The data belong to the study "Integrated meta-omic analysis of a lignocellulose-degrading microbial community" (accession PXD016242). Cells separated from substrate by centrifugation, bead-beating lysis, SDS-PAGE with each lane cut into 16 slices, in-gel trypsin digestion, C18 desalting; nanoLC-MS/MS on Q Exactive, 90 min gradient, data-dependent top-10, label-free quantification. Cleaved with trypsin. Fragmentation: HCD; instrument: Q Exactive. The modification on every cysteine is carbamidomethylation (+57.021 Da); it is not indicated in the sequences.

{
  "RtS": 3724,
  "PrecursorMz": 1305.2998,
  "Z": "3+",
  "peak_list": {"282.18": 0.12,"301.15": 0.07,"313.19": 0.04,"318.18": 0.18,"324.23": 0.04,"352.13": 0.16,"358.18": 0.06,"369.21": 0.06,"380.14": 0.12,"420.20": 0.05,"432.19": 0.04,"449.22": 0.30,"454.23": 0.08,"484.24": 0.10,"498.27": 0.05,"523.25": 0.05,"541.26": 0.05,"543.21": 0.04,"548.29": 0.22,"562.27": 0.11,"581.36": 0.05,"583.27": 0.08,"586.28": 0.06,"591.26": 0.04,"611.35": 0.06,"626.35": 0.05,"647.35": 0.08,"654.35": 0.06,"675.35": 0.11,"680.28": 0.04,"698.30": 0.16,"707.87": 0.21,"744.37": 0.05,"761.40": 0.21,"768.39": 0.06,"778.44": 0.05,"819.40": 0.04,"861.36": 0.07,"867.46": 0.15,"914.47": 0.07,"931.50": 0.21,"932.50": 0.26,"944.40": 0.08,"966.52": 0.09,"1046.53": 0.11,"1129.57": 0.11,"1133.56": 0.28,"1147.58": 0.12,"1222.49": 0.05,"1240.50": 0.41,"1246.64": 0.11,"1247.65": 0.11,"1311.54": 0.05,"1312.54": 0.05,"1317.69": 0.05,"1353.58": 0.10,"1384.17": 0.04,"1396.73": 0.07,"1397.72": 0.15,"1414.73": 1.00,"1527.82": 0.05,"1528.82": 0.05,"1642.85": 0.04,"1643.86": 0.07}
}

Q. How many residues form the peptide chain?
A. A total of 38 residues.

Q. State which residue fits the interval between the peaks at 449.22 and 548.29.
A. The separation is 99.07, consistent with valine (V) at residue mass 99.07.

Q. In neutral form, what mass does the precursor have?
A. Applying (m/z − 1.00728) × 3 yields 3912.878 Da.

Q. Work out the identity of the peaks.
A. [(318.18, "y3"), (449.22, "y4"), (548.29, "y5"), (647.35, "y6"), (761.40, "y7"), (931.50, "y9"), (1046.53, "y10"), (1133.56, "y11"), (1246.64, "y12"), (1317.69, "y13"), (707.87, "y14^2+"), (1527.82, "y15"), (1642.85, "y16"), (352.13, "b3"), (562.27, "b5"), (675.35, "b6"), (819.40, "b8"), (932.50, "b9"), (1147.58, "b12"), (1414.73, "b15"), (301.15, "y3-17"), (432.19, "y4-17"), (498.27, "b5-64"), (611.35, "b6-64"), (744.37, "b7-18"), (914.47, "b9-18"), (1129.57, "b12-18"), (1396.73, "b15-18"), (282.18, "internal IPA"), (313.19, "internal NVV"), (324.23, "internal PIL"), (358.18, "internal M(ox)PI"), (369.21, "internal PALS"), (380.14, "internal DYT"), (454.23, "internal PGIGE"), (484.24, "internal PALSD"), (541.26, "internal PALSDG"), (543.21, "internal DYTY"), (581.36, "internal PILSGI"), (583.27, "internal PGIGEE"), (1247.65, "y12 isotope"), (1528.82, "y15 isotope"), (1643.86, "y16 isotope")]

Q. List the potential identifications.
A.
  GFM(ox)PILSGIGSAPGIGEEDYTYDIPALSDGINVVMNGK (confidence 0.99)

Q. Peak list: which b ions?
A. b3, b5, b6, b8, b9, b12 and b15.

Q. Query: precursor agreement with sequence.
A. Against the calculated m/z of 1305.3007, the error is -0.7 ppm.

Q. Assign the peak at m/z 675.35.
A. The m/z 675.35 peak is b6, meaning the first 6 residues (GFMPIL), charge 1+.

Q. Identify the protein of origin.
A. Copper amine oxidase-like domain-containing protein (Cthe_1912, A3DGQ2, Acetivibrio thermocellus), residues 392 to 429.